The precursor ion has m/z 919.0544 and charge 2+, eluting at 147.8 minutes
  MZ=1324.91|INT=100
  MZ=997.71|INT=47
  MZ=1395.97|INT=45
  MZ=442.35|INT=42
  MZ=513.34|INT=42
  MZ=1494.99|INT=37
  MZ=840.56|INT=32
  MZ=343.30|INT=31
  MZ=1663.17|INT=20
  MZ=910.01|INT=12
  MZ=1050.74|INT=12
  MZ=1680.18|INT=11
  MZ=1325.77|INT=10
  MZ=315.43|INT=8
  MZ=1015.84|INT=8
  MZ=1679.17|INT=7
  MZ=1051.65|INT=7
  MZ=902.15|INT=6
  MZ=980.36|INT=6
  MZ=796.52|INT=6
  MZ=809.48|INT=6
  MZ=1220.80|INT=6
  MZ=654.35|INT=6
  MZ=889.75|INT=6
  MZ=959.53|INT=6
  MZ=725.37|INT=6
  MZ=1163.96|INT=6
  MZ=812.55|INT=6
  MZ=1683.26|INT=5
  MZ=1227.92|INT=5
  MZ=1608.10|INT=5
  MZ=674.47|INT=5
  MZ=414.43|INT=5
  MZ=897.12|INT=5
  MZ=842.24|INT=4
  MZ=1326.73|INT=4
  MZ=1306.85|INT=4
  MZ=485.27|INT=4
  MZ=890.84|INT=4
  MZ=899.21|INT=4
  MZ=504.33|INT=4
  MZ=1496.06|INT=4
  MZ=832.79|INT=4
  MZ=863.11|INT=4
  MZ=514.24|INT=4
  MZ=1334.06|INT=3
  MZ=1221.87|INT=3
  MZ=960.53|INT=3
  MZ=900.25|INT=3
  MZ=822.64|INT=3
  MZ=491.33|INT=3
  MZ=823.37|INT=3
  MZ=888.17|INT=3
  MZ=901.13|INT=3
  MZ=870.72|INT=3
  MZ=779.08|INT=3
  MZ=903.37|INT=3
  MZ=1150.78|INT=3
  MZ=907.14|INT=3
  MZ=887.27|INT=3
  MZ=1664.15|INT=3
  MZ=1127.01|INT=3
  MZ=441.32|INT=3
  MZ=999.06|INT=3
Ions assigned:
315.43: a1
343.30: b1
414.43: a2
442.35: b2
504.33: y4
513.34: b3
514.24: b3 iso1
674.47: y6
812.55: a6
822.64: b6-H2O
840.56: b6
910.01: prec-H2O++
997.71: y9
1050.74: b8
1051.65: b8 iso1
1163.96: b9
1220.80: b10
1221.87: b10 iso1
1227.92: y11
1306.85: y12-H2O
1324.91: y12
1325.77: y12 iso1
1334.06: b11
1395.97: y13
1494.99: y14
1496.06: y14 iso1
1663.17: b14
1664.15: b14 iso1
Assignment: (+229.16)-LVAPTEPLLGLTLDR [almost certain]
Modifications: a TMT 6/10/11-plex tag on the N-terminus | Formula: C81[13C]4H146N19[15N]O24 | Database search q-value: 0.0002 | Organism: Paratrimastix pyriformis | Observed mass: 1836.094 Da

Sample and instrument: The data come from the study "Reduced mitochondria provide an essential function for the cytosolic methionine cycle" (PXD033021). The biological material was derived from Paratrimastix pyriformis. Sample details: material: cells; tmt channels: differential centrifugation subcellular fractions (LOPIT). The peptides result from digestion with trypsin. These are CID spectra acquired on Orbitrap Fusion. MS2 resolution: low (0.5 m/z tolerance).